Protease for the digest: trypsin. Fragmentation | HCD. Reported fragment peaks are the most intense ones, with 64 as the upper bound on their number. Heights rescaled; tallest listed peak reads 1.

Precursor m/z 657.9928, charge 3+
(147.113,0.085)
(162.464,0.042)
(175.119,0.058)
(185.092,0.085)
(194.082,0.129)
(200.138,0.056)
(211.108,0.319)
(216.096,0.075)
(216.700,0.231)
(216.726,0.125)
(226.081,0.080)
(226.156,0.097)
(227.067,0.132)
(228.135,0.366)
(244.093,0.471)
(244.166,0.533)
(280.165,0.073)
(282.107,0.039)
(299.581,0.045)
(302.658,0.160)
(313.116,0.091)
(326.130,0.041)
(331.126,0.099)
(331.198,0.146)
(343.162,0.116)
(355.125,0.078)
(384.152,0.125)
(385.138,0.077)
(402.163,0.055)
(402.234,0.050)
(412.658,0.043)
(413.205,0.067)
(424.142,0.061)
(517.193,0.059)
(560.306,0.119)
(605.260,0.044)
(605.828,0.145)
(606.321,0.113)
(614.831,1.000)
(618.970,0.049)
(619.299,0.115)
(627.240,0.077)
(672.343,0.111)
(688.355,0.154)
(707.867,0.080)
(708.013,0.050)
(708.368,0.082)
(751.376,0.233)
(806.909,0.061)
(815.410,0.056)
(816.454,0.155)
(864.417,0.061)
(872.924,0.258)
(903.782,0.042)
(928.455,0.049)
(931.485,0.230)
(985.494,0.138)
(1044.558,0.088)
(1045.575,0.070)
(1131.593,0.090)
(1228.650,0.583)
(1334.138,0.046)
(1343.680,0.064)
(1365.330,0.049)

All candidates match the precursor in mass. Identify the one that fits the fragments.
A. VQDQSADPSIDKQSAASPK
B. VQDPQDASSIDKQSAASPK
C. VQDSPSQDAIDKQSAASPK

A fits best. Number of matched b and y ions: 20 for A, 14 for B and 13 for C.

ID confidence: firm, 99%
Explained peaks: 614.83 = y12²⁺; 1228.65 = y12; 244.17 = y2; 244.09 = internal QD; 228.14 = b2; 211.11 = b2-NH3; 872.92 = y17²⁺; 751.38 = y15²⁺; 931.49 = y9; 816.45 = y8; 688.36 = y7; 331.20 = y3; 605.83 = y12-H2O²⁺; 560.31 = y6; 343.16 = b3; 606.32 = y12-NH3²⁺; 672.34 = y13²⁺; 331.13 = internal DQS; 226.16 = y2-H2O; 313.12 = internal DQS-H2O; 1131.59 = y11; 1044.56 = y10; 185.09 = internal PS; 147.11 = y1; 708.37 = y14²⁺ M+1; 707.87 = y14²⁺; 216.10 = internal QS; 413.21 = internal DPSI; 1343.68 = y13; 864.42 = y17-NH3²⁺; 815.41 = y16²⁺; 200.14 = a2; 402.16 = internal DQSA; 402.23 = y4; 326.13 = b3-NH3